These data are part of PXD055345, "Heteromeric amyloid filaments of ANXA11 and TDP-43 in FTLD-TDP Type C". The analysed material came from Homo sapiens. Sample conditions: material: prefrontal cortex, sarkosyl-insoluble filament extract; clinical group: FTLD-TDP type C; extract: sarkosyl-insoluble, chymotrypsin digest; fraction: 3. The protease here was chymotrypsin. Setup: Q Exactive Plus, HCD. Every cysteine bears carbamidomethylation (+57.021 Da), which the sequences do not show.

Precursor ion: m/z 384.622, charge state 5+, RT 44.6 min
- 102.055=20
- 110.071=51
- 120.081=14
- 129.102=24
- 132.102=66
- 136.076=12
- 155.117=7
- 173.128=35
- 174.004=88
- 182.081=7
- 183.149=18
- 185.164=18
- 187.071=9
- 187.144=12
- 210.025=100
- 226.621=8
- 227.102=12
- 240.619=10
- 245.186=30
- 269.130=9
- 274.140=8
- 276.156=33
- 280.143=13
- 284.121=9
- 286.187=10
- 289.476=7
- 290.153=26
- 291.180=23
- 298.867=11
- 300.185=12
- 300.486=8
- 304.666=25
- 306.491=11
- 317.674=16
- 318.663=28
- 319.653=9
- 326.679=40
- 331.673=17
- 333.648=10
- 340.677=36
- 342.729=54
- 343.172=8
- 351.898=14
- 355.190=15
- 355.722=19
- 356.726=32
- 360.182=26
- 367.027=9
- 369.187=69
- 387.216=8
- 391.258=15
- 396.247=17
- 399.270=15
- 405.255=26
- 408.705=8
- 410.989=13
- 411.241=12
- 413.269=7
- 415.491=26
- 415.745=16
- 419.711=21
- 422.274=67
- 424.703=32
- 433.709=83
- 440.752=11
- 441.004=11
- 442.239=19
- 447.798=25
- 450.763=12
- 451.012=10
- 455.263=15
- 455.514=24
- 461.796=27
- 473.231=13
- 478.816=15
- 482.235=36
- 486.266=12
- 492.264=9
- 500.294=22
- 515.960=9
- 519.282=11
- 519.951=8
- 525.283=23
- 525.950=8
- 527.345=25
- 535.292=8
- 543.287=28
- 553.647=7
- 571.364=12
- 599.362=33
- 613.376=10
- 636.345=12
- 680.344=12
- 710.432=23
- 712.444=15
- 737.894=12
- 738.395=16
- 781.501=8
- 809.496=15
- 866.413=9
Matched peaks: immonium E = 102.06, immonium H = 110.07, y1 = 132.10, a2 = 173.13, y2 = 245.19, int(GEP) = 284.12, b8³⁺ = 289.48, b6-H2O²⁺ = 331.67, b6²⁺ = 340.68, int(RAD) = 343.17, y10³⁺ = 351.90, b7-H2O²⁺ = 360.18, b7²⁺ = 369.19, y8-H2O²⁺ = 413.27, y8²⁺ = 422.27, b8-H2O²⁺ = 424.70, b8²⁺ = 433.71, int(VRAD) = 442.24, b9-H2O²⁺ = 473.23, y9²⁺ = 478.82, b9²⁺ = 482.24, b15³⁺ = 525.95, y10²⁺ = 527.35, b5 = 543.29, b6 = 680.34, b8 = 866.41
First choice: TVRADHGEPIGRGTKVIL
Confidence in the match: almost certain
Chemical formula: C83H143N27O25
Calculated monoisotopic mass: 1918.0748 Da
Observed mass: 1918.074 Da
Order not shown by the fragments: T1-D5, G11-K15